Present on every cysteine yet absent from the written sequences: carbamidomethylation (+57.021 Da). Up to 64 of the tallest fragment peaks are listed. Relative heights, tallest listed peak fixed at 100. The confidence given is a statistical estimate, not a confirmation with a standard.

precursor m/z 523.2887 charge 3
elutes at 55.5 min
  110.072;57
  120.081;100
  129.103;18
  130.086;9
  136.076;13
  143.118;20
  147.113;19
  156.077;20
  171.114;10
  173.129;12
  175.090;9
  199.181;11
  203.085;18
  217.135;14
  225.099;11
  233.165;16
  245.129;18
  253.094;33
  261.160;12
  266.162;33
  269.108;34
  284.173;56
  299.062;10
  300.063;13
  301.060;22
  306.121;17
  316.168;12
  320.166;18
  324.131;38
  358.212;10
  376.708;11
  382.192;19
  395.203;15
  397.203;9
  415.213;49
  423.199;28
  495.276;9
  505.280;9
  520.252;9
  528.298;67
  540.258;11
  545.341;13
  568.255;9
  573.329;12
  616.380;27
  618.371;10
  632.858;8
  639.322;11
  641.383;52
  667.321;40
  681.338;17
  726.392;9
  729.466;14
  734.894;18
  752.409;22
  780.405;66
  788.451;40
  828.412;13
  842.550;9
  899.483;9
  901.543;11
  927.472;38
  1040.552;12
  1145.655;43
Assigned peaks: imm. F at 120.081, y4 at 528.298, b7 at 780.405, imm. H at 110.072, y2 at 284.173, y5 at 641.383, y3 at 415.213, y9 at 1145.655, y6 at 788.451, b6 at 667.321, b8 at 927.472, internal ADH at 324.131, internal MH at 269.108, internal DH at 253.094, y2-18 at 266.162, b4 at 423.199, a7 at 752.409, a2 at 143.118, y1 at 147.113, internal IMH at 382.192, y1-18 at 129.103, internal PF at 245.129, y12^2 at 734.894, internal FL-28 at 233.165, a4 at 395.203, internal PF-28 at 217.135, internal FL at 261.160, b9 at 1040.552, y9^2 at 573.329, internal DH-28 at 225.099, a6 at 639.322, y7 at 901.543, b2 at 171.114, internal PFLFL at 618.371, internal PFL at 358.212, y3-18 at 397.203, internal HPFL at 495.276, a8 at 899.483, y1-17 at 130.086, internal PFLF at 505.280, b5 at 520.252
Ranking:
1) VADHPFLFLIMHK (99%)
PTMs: none
Formula: C76H114N18O16S
Monoisotopic mass: 1566.8381 Da
Mass error: +3.9 ppm
Matched intensity: 78%
Backbone bonds with an ion: 11 of 12
Source protein: Plasminogen activator inhibitor 2 (SERPINB2, P05120)
Protein positions: 389-401
Measured neutral mass: 1566.844 Da
Stretches of unproven order: D3-H4

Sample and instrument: The sample was sourced from Homo sapiens. Fragmentation mode: HCD.